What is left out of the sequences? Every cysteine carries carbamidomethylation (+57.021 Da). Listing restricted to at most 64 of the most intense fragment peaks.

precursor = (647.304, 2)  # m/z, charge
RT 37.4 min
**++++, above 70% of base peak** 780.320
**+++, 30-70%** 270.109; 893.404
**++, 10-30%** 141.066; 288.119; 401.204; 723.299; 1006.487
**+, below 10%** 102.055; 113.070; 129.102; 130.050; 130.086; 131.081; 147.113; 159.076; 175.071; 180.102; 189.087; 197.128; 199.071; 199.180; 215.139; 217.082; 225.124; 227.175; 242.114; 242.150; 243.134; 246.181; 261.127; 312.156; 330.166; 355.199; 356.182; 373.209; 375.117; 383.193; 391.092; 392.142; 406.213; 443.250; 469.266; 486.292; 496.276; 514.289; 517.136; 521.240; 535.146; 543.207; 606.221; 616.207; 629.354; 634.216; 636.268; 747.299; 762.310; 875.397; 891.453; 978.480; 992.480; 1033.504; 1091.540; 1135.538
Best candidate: ASELLGSDDCVK (near certain)
Mods: only the fixed ones | Chemical formula: C52H88N14O22S | Bonds covered: 10 of 11 | Neutral mass: 1292.593 Da
Assignments: {"y7": 780.320, "y8": 893.404, "b3-H2O": 270.109, "b3": 288.119, "b4": 401.204, "y9": 1006.487, "y6": 723.299, "b2-H2O": 141.066, "y4": 521.240, "y3": 406.213, "int. SEL": 330.166, "b2": 159.076, "a4": 373.209, "b4-H2O": 383.193, "y5": 636.268, "int. EL": 243.134, "imm. E": 102.055, "int. SE-H2O": 199.071, "int. SE": 217.082, "y1": 147.113, "y8-H2O": 875.397, "int. EL-CO": 215.139, "y7-H2O": 762.310, "a2": 131.081, "a5": 486.292, "y1-H2O": 129.102, "int. LL-CO": 199.180, "y2": 246.181, "int. SEL-H2O": 312.156, "int. GSDD": 375.117, "b5-H2O": 496.276, "y1-NH3": 130.086, "int. EL-H2O": 225.124, "int. LL": 227.175, "b5": 514.289, "int. SE-CO": 189.087, "y10": 1135.538, "int. SELL": 443.250, "int. DDC": 391.092}

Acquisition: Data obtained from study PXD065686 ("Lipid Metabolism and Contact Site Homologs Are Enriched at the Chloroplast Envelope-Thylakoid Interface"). The sample under study is from Lathyrus oleraceus. Conditions of this sample: material: chloroplast membrane fraction; extract: sucrose gradient membrane fraction, in-gel tryptic digest. Digestion: trypsin. Measured on Orbitrap Eclipse.